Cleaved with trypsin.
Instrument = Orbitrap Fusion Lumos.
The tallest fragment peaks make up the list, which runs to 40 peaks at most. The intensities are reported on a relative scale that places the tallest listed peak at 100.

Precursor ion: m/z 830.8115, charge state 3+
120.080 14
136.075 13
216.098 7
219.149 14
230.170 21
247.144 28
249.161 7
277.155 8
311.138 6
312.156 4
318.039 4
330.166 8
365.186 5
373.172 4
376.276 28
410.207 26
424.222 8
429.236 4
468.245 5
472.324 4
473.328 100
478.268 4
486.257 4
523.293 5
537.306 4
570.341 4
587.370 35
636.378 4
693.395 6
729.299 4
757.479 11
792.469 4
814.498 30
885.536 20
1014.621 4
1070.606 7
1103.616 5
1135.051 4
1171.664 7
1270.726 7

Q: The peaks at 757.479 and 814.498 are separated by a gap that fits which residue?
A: The match is glycine (G): gap 57.019, residue mass 57.021.

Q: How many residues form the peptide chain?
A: Number of residues: 22.

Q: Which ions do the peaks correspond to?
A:
376.276,y1 +K(+229.16)
473.328,y2 +P
587.370,y3 +N
757.479,y5 +GL
814.498,y6 +G
885.536,y7 +A
1070.606,y9 +NA
1171.664,y10 +T
1270.726,y11 +V
247.144,b2 +VF
410.207,b3 +Y
523.293,b4 +L
636.378,b5 +L
693.395,b6 +G
792.469,b7 +V
570.341,y3-NH3
1103.616,b10-H2O
219.149,a2
216.098,TN internal
249.161,YL-CO internal
277.155,YL internal
311.138,FY internal
312.156,DTL-H2O internal
330.166,DTL internal
373.172,GVDT internal
424.222,FYL internal
429.236,VDTL internal
537.306,FYLL internal
120.080,immonium F
136.075,immonium Y
230.170,whole tag

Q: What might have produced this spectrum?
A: VFYLLGVDTLVVTNAAGGLNPK(+229.16)
Estimated probability: 0.99
Alternatives: none in contention

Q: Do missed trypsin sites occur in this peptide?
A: No, none.

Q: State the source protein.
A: Purine nucleoside phosphorylase (PNP, A0ABI7XWD4), residues 116 to 137.